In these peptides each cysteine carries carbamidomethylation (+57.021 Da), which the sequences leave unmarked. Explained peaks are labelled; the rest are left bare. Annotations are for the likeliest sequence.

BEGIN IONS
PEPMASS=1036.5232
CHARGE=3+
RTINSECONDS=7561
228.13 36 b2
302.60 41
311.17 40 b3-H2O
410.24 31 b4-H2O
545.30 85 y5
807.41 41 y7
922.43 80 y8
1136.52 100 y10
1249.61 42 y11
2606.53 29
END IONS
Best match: QVTVLGEIFGKQDEADKLVDDFDAAVER
Assignment confidence: possible
Neutral mass: 3106.548 Da

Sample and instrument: In terms of species, the sample is from Microbacterium sp. Proteins separated briefly by SDS-PAGE, excised as polyacrylamide bands, trypsin-digested; peptides analysed by nanoLC-MS/MS on a Q Exactive HF with a 180-min gradient. Recorded for this sample: strain: Viu2A. Protein digestion was performed with trypsin. Instrument for these spectra: Q Exactive HF.